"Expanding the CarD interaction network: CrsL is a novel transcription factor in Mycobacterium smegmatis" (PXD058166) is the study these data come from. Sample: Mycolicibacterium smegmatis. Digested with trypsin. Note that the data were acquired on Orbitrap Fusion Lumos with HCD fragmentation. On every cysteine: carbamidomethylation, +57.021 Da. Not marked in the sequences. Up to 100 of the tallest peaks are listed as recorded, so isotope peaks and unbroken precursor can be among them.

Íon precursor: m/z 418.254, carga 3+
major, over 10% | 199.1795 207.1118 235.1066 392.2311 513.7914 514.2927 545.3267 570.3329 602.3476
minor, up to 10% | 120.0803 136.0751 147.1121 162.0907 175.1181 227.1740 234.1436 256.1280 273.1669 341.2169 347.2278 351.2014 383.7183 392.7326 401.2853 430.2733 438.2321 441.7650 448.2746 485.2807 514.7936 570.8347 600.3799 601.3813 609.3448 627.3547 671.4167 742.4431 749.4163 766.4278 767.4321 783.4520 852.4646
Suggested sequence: LLGSVPANVARR 99%
Modified residues: none | Theoretical neutral mass: 1251.7412 Da | Matched intensity: 36% | Source protein: UspA domain protein (MSMEI_3722, I7GAK0) | Residues: 125-136 | Taxon: Mycolicibacterium smegmatis | Precursor neutral mass: 1251.740 Da | Stretches of unproven order: P6-R11
Fragment ions: 175.1181 y1+; 199.1795 a2+; 227.1740 b2+; 383.7183 y7-NH3++; 392.2311 y7++; 392.7326 y7++ iso1; 441.7650 y8++; 485.2807 y9++; 513.7914 y10++; 514.2927 y10++ iso1; 514.7936 y10++ iso2; 570.3329 y11++; 570.8347 y11++ iso1; 609.3448 internal PANVAR; 766.4278 y7-NH3+; 767.4321 y7-NH3+ iso1; 783.4520 y7+
Looks chimeric with: SFGPTISK, charge 2, m/z 418.73; its peaks: 147.1121 y1+; 234.1436 y2+; 235.1066 b2+; 347.2278 y3+; 448.2746 y4+; 545.3267 y5+; 602.3476 y6+; 749.4163 y7+